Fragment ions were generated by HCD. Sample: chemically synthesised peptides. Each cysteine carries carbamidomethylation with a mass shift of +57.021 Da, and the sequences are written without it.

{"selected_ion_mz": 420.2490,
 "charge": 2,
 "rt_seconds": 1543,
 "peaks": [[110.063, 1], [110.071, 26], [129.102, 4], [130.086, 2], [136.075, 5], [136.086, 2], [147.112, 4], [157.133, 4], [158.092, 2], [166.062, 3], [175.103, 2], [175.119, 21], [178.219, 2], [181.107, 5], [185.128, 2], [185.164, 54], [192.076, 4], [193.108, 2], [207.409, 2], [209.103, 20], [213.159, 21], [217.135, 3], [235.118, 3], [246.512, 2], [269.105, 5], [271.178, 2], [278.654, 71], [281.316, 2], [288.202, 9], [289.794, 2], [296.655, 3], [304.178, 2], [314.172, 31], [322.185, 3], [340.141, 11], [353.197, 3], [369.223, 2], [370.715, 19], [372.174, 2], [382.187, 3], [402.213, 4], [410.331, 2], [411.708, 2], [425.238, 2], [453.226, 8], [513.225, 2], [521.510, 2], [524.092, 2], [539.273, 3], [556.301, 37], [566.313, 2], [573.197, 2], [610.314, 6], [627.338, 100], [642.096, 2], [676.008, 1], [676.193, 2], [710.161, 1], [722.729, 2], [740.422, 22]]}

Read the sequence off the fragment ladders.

The precursor ion (m/z 420.2490, charge 2+) has a neutral mass of 838.483 Da.

Start at 19.018 (water plus a proton) and follow the y series from the C-terminus:
y1 175.119: +156.101 = R
y2 288.202: +113.083 = L/I
y4 556.301: +268.099 = a gap that may be H + M (this step gives no order)
y5 627.338: +71.037 = A
y6 740.422: +113.084 = L/I
Remainder from the last y ion to MH+: 99.07 = V

Partial sequence: VLA[gap 268.099]LR. Read L as L or I.

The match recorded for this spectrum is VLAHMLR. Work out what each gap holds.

HM weighs 268.099, for the gap of 268.099.
Total: 838.485 Da calculated, 838.483 Da from the precursor.

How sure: 98%
Interpreted peaks: y5 627.338, y4^2 278.654, a2 185.164, y4 556.301, y5^2 314.172, immonium H 110.071, y6 740.422, b2 213.159, y1 175.119, int. AH 209.103, y6^2 370.715, int. AHM 340.141, y2 288.202, int. LAHM 453.226, y5-NH3 610.314, int. HM 269.105, int. AH-CO 181.107, int. LA-CO 157.133, y3-NH3 402.213, int. LAH 322.185, y4-NH3 539.273, int. HML 382.187, y1-NH3 158.092, int. LA 185.128, y2-NH3 271.178